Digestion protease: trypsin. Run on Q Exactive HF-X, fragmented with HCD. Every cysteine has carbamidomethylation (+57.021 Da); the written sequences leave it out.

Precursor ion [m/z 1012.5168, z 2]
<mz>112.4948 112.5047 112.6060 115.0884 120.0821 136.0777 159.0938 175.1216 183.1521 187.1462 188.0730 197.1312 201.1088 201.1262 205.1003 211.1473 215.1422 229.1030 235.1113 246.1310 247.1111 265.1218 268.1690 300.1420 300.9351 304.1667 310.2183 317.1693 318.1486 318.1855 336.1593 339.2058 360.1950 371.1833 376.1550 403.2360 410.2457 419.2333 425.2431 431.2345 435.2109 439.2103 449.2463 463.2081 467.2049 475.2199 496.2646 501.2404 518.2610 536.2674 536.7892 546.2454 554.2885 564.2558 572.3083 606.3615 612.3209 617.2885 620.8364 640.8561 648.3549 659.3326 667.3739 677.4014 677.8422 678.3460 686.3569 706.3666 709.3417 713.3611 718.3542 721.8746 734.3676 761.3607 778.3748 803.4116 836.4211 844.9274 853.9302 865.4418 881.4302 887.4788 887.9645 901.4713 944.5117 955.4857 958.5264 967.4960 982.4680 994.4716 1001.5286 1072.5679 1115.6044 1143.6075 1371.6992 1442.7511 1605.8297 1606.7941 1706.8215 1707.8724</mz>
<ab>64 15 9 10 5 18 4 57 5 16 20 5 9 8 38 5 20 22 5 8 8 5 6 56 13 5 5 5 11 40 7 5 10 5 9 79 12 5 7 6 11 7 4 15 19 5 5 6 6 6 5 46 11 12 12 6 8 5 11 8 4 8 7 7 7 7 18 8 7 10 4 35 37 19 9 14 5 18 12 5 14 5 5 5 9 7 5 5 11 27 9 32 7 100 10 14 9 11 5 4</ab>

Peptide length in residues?
Length: 20 residues.

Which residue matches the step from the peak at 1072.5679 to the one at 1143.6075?
The peaks are 71.0396 apart, matching alanine (A) with residue mass 71.0371.

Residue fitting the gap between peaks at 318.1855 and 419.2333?
The distance between the peaks is 101.0478, which fits the residue mass of threonine (T), 101.0477.

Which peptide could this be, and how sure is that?
* ANSGHPGLPLGAAPMAYTLW (confidence 0.99)

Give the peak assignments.
y1 +W at 205.1003 | y2 +L at 318.1855 | y3 +T at 419.2333 | y7 at 881.4302 | b5 at 467.2049 | b6 +P at 564.2558 | b8 +GL at 734.3676 | b10 +PL at 944.5117 | b11 +G at 1001.5286 | b12 +A at 1072.5679 | b12++ at 536.7892 | b13 +A at 1143.6075 | b13++ at 572.3083 | b14++ +P at 620.8364 | b15 +M at 1371.6992 | b15++ at 686.3569 | b16++ +A at 721.8746 | b17 +Y at 1605.8297 | b17++ at 803.4116 | b18++ +T at 853.9302 | y14-H2O at 1442.7511 | b6-H2O at 546.2454 | b14-NH3++ at 612.3209 | b15-NH3++ at 677.8422 | b16-NH3++ at 713.3611 | b18-H2O++ at 844.9274 | b19-H2O++ at 901.4713 | a5 at 439.2103 | a6 at 536.2674 | a13 at 1115.6044 | int(LP-CO) at 183.1521 | int(TL-CO) at 187.1462 | int(TL-H2O) at 197.1312 | int(PM-CO) at 201.1088 | int(LP) at 211.1473 | int(TL) at 215.1422 | int(PM) at 229.1030 | int(AY) at 235.1113 | int(YT-H2O) at 247.1111 | int(YT) at 265.1218 | int(PGL) at 268.1690 | int(APM) at 300.1420 | int(AYT-H2O) at 318.1486 | int(AYT) at 336.1593 | int(PLGA) at 339.2058 | int(PLGAA) at 410.2457 | int(AYTL) at 449.2463 | int(PMAY) at 463.2081 | imm. Y at 136.0777 | imm. W at 159.0938 | b15-NH3++ M+1 at 678.3460

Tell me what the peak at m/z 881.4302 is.
The peak at m/z 881.4302 is y7: the last 7 residues (PMAYTLW), charge 1+.

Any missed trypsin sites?
None were missed.

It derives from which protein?
Transketolase (tkt, A0A1D2K664, Brochothrix thermosphacta), residues 24 to 43.